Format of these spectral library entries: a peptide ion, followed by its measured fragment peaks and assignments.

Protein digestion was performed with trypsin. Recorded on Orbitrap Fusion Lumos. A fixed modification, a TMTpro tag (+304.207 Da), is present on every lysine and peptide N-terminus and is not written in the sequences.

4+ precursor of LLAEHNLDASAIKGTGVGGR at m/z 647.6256
[731.46] 9999 b4
[491.79] 6323 b6(2+)
[434.76] 5590 b5(2+)
[110.07] 5229 imm. H
[746.92] 4660 y13(2+)
[689.41] 4331 y12(2+)
[602.42] 3647 b3
[803.46] 3527 y14(2+)
[860.49] 2573 y15(2+)
[605.84] 2536 b8(2+)
[653.89] 2400 y11(2+)
[531.38] 2392 b2
[418.30] 2082 b1
[643.62] 2036 precursor-NH3(4+) M+1
[603.32] 1791 y7
[643.37] 1662 precursor-NH3(4+)
[226.82] 1279
[518.31] 1274 y8(2+)
[597.33] 1236 b8-NH3(2+)
[548.33] 1205 b7(2+)
[1337.72] 1121
[811.46] 1071
[477.79] 1019
[574.86] 1019 y9(2+)
[1222.69] 865
[703.47] 865 a4
[420.77] 840
[809.79] 808
[1564.85] 808
[1139.60] 708
[305.21] 687 tag ion
[1450.80] 633
[252.11] 629 internal HN
[929.01] 616 y16(2+)
[445.25] 536 y5
[1332.70] 509
[411.76] 499
[711.39] 499 b11-H2O(2+)
[230.17] 495
[751.91] 491
ID confidence: confident

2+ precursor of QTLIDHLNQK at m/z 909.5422
[226.82] 9999
[875.51] 3180 b5
[1659.96] 2775
[901.03] 2419 precursor-NH3(2+)
[451.32] 2360 y1
[693.42] 1779 y3
[760.49] 1774 b4
[647.41] 1772 b3
[433.27] 1670 b1
[943.57] 1665 y5
[806.51] 1577 y4
[1658.94] 1359
[1662.95] 1242
[1385.80] 1131 y9
[900.54] 1019 precursor-H2O(2+)
[1058.59] 999 y6
[1012.57] 984 b6
[984.58] 961 a6
[1171.67] 958 y7
[226.83] 945
[305.21] 915 tag ion
[1155.97] 863
[1125.65] 863 b7
[1367.76] 837 b9
[236.34] 755
[1643.91] 731
[477.01] 726
[156.66] 685
[476.96] 641
[243.38] 626
ID confidence: confident